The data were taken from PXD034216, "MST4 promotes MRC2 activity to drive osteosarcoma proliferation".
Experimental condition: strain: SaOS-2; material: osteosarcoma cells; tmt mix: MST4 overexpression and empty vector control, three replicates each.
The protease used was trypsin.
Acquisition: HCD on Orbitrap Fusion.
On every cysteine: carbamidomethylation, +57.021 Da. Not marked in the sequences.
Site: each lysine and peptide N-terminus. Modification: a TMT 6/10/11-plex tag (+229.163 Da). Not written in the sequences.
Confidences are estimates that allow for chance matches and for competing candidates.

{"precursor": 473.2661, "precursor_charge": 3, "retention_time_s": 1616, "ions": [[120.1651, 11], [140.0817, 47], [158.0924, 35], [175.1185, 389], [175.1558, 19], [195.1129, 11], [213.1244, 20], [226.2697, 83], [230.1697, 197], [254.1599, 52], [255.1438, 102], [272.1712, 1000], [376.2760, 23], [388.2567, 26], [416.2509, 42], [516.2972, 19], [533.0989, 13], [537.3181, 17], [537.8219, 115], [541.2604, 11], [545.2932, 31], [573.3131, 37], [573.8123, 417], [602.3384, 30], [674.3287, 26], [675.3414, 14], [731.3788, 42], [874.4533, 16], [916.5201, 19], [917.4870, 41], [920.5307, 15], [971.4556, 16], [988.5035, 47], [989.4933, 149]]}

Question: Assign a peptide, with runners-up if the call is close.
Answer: WEEKDPR
Posterior probability: 98%

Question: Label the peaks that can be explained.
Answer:
mz,ion
175.12,y1+
272.17,y2+
416.25,b1+
545.29,b2+
674.33,b3+
516.30,b4++
573.81,b5++
158.09,y1-NH3+
254.16,y2-H2O+
255.14,y2-NH3+
388.26,a1+
731.38,internal-EEKD
230.17,whole tag

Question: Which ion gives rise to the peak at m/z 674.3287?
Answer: What appears at m/z 674.3287 is b3+, namely the first 3 residues (WEE), charge 1+.

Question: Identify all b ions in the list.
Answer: b1, b2, b3, b4 and b5.

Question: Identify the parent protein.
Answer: NADH dehydrogenase [ubiquinone] 1 alpha subcomplex subunit 8 (NDUFA8, P51970), residues 48 to 54.